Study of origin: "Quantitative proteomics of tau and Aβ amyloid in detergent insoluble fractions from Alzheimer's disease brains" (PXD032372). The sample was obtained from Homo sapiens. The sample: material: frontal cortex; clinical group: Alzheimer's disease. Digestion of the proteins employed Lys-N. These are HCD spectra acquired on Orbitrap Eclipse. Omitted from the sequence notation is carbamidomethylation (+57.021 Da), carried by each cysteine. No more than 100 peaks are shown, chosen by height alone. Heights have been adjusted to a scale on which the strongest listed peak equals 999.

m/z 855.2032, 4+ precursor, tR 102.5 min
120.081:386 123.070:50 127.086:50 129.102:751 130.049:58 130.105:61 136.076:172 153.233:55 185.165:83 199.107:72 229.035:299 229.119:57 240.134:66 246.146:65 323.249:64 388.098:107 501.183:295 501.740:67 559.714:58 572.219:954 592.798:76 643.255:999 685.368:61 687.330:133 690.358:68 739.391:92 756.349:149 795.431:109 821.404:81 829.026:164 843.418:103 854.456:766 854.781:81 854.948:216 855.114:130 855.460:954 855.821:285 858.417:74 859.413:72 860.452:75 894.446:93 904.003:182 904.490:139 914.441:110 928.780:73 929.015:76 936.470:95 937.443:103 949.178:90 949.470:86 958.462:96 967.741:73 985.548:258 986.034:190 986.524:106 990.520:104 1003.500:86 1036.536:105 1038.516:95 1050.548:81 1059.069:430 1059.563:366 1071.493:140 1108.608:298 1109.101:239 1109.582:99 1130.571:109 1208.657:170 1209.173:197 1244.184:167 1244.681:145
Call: KELDSNPFASLVFYWEPLNRQVRVEGPVK [0.90]
Mods: none
Molecular formula: C158H241N41O44
Calculated mass: 3416.7881 Da
Precursor error: -1.3 ppm
Intensity explained: 35%
From protein: Pyridoxine-5'-phosphate oxidase (PNPO, Q9NVS9)
Species: Homo sapiens
Neutral mass: 3416.784 Da
Residues whose order the peaks leave open: K1-S5, P7-F8, S10-L11, W15-K29
Marked peaks: y15++ = 904.00; y16++ = 985.55; y17++ = 1059.07; y18++ = 1108.61; y18+++ = 739.39; y20++ = 1208.66; y21++ = 1244.18; y24+++ = 949.18; b6 = 687.33; b9++ = 501.74; y1-H2O = 129.10; y17-NH3++ = 1050.55; b2-H2O = 240.13; b8-NH3 = 914.44; b10-H2O = 1071.49; b11-H2O++ = 592.80; b17-H2O++ = 1003.50; immonium F = 120.08; immonium Y = 136.08; y1-H2O 13C = 130.11; y17++ 13C = 1059.56; y18++ 13C = 1109.10; y21++ 13C = 1244.68